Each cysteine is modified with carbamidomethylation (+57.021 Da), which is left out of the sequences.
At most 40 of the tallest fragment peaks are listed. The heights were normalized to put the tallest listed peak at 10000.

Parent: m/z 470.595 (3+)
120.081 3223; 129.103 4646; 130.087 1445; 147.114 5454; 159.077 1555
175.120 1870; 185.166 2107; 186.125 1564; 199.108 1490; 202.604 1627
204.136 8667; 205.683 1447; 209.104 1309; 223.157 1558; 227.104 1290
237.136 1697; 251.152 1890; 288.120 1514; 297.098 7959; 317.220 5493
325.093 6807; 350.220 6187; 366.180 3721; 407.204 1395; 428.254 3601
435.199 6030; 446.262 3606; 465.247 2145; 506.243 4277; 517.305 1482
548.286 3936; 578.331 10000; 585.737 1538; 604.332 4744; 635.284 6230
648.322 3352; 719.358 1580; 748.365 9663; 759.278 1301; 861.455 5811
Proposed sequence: IVHIDIDSAEIGK (confidence 99%)
Formula: C62H104N16O21; Calculated monoisotopic mass: 1408.7562 Da; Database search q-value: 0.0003
Peak annotations: 129.103 (y1-H2O+), 130.087 (y1-NH3+), 147.114 (y1+), 185.166 (a2+), 186.125 (y2-H2O+), 204.136 (y2+), 288.120 (internal-SAE), 317.220 (y3+), 350.220 (b3+), 366.180 (internal-HID), 428.254 (y4-H2O+), 446.262 (y4+), 465.247 (internal-VHID), 517.305 (y5+), 578.331 (b5+), 604.332 (y6+), 719.358 (y7+)

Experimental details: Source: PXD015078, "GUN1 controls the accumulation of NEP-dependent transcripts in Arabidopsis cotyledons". Sample from Arabidopsis thaliana. Sample details: strain: Col-0; genotype: wild type; material: seedlings (cotyledons); treatment: lincomycin; time: 6 days after sowing; extract: soluble protein fraction. The proteins had been digested by trypsin. Mass spectrometer: Q Exactive.